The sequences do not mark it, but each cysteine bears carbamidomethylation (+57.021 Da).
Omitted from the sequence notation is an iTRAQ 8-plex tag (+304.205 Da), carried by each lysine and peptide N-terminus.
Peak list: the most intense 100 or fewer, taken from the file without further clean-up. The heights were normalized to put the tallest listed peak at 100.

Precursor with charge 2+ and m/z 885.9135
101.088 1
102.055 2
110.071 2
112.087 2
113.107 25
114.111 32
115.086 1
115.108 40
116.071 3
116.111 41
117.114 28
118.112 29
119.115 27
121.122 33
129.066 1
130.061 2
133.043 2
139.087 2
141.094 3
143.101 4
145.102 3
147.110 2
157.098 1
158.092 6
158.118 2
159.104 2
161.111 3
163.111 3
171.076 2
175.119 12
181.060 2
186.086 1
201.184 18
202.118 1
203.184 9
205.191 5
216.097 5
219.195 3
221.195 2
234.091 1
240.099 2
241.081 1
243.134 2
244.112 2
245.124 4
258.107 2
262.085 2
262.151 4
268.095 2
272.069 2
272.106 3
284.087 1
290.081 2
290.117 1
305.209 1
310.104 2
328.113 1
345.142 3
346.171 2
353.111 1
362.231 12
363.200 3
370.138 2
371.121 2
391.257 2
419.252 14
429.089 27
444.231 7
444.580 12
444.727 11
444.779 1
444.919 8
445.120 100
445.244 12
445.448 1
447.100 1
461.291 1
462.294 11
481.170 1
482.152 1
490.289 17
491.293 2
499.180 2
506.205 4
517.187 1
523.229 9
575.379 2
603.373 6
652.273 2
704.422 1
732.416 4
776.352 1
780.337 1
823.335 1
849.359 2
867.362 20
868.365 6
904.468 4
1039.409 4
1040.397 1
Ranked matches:
#1 GGALEGDSQECTSR: 99%
Calculated mass: 1769.8157 Da; Precursor mass error: -1.8 ppm; Intensity explained: 58%; Bonds covered: 12 of 13; Precursor neutral mass: 1769.812 Da
Ion assignments:
- immonium E, 102.06
- immonium R-17, 112.09
- reporter, 113.11
- reporter, 114.11
- reporter, 115.11
- reporter, 116.11
- reporter, 117.11
- reporter, 118.11
- reporter, 119.12
- reporter, 121.12
- immonium C(cam), 133.04
- y1-17, 158.09
- y1, 175.12
- y2-17, 245.12
- y2, 262.15
- intact tag, 305.21
- internal SQE, 345.14
- y3-17, 346.17
- b1, 362.23
- y3, 363.20
- a2, 391.26
- b2, 419.25
- a3, 462.29
- b3, 490.29
- b3 M+1, 491.29
- y4-17, 506.21
- y4, 523.23
- a4, 575.38
- b4, 603.37
- y5, 652.27
- a5, 704.42
- b5, 732.42
- y6, 780.34
- y7-18, 849.36
- y7, 867.36
- y7 M+1, 868.37
- b7, 904.47
- y9, 1039.41
- y9 M+1, 1040.40

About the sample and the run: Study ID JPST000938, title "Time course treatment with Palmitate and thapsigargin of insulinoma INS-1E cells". The sample comes from Rattus rattus. The sample: material: INS-1E insulinoma cells; strain: INS-1E. The protease here was trypsin. Peptides were fragmented with HCD and the spectra were recorded on LTQ Orbitrap Velos.